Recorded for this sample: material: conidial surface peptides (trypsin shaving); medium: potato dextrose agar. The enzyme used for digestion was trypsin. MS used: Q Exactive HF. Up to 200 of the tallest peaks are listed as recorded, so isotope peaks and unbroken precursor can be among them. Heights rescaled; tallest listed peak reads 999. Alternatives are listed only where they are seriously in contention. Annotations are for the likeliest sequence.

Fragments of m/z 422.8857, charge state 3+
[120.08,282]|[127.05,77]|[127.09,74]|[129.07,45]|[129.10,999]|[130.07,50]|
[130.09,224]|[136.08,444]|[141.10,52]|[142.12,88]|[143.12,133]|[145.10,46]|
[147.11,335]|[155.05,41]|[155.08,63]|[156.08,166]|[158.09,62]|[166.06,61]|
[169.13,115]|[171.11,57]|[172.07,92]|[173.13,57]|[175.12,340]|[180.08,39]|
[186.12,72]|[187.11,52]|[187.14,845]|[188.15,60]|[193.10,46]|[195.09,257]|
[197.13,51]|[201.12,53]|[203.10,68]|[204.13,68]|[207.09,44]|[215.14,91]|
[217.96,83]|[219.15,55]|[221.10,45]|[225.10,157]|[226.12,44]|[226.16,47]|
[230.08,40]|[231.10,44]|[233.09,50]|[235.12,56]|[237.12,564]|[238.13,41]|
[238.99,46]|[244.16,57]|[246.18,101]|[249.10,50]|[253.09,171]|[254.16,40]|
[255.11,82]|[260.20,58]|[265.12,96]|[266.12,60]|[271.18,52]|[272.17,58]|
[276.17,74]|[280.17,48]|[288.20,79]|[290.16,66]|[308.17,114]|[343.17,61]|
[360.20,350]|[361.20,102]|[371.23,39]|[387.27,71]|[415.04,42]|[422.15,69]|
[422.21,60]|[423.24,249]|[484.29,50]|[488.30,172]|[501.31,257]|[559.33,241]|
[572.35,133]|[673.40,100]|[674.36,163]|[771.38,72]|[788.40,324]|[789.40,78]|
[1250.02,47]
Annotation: y1+ (175.12), y4+ (360.20), y5+ (488.30), y6+ (559.33), y6++ (280.17), y7+ (674.36), y8+ (788.40), b2+ (215.14), y1-NH3+ (158.09), y4-NH3+ (343.17), y8-NH3+ (771.38), b2-H2O+ (197.13), a2+ (187.14), immonium Y (136.08), a2+ isotope (188.15), y4+ isotope (361.20), y8+ isotope (789.40)
Suggested sequence: TLTYNDAKGGAR (99%)
Modifications: none
Elemental formula: C53H87N17O19
Theoretical neutral mass: 1265.6364 Da
Error: -0.9 ppm
Explained intensity: 32%
Backbone bonds with an ion: 7 of 11
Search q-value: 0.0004
Protein: Crh-like protein (CNMCM8927_003439, A0AAN6BKZ8)
Residues: 183-194
Measured neutral mass: 1265.635 Da